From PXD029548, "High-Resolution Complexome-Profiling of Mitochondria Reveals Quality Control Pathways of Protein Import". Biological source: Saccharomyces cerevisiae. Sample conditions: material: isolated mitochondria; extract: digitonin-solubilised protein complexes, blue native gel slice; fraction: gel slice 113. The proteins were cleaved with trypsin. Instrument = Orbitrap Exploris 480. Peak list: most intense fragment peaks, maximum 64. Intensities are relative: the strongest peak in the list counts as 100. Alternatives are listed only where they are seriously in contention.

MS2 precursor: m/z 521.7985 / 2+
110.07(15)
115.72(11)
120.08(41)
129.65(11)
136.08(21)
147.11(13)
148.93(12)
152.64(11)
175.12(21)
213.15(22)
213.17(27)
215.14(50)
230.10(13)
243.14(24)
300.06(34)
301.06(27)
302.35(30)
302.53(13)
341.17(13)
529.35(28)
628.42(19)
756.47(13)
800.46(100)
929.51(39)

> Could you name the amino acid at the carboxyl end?
R, that is, arginine.

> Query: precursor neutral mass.
It comes to 1041.582 Da, via (m/z − 1.00728) × 2.

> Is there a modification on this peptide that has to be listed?
None.

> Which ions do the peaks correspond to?
ion	m/z
y1 +R	175.12
y4 +IQL	529.35
y5 +V	628.42
y7 +GD	800.46
y8 +E	929.51
b2 +IE	243.14
a2	215.14

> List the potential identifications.
1. IEGDVIQLR [confident]

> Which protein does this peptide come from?
Large ribosomal subunit protein mL49 (IMG2, P25642), residues 96 to 104.

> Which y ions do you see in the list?
y1, y4, y5, y7 and y8.